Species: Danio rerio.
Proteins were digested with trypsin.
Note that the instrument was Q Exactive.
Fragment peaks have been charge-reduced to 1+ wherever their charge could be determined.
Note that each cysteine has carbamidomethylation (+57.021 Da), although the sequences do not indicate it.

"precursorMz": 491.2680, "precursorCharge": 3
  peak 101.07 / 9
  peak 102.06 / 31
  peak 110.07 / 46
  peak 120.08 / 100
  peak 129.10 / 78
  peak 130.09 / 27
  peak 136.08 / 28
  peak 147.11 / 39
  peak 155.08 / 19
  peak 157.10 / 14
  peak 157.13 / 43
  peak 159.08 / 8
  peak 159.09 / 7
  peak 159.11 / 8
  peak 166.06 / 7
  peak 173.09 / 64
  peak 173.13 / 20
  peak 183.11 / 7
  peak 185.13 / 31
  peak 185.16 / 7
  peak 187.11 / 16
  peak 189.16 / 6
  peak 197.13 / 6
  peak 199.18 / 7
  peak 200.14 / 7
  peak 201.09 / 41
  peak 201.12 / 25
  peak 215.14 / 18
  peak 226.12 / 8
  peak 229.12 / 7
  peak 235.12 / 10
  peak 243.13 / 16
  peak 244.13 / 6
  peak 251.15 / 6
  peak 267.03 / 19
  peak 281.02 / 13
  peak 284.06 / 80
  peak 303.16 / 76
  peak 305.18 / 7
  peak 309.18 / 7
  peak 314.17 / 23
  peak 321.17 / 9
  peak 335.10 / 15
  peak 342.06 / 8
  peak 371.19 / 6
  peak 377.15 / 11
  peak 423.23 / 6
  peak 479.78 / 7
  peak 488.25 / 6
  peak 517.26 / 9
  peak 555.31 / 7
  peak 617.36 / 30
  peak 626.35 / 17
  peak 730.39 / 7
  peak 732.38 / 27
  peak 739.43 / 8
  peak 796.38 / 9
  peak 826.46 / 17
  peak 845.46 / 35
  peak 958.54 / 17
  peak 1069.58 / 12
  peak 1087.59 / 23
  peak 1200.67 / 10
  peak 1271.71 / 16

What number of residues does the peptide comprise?
Number of residues: 12.

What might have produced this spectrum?
AEALEILDWRQK
ID confidence: firm, 99%

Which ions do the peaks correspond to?
- Imm-Q, 101.07
- Imm-E, 102.06
- y1-18, 129.10
- y1-17, 130.09
- y1, 147.11
- Imm-W, 159.09
- a2, 173.09
- b2, 201.09
- a3, 244.13
- y4^2+, 309.18
- internal-EAL, 314.17
- y6^2+, 423.23
- y7^2+, 479.78
- y4, 617.36
- y5, 732.38
- y6, 845.46
- y7, 958.54
- y8-18, 1069.58
- y8, 1087.59
- y9, 1200.67
- y10, 1271.71

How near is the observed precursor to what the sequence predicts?
Computed m/z 491.2683, giving -0.6 ppm error.

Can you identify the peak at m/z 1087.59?
m/z 1087.59 is due to y8, that is, the last 8 residues (EILDWRQK), charge 1+.

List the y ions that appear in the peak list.
y1, y4, y5, y6, y7, y8, y9 and y10.

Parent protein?
Spermatogenesis-associated serine-rich protein 2 (spats2, A2VD26), residues 262 to 273.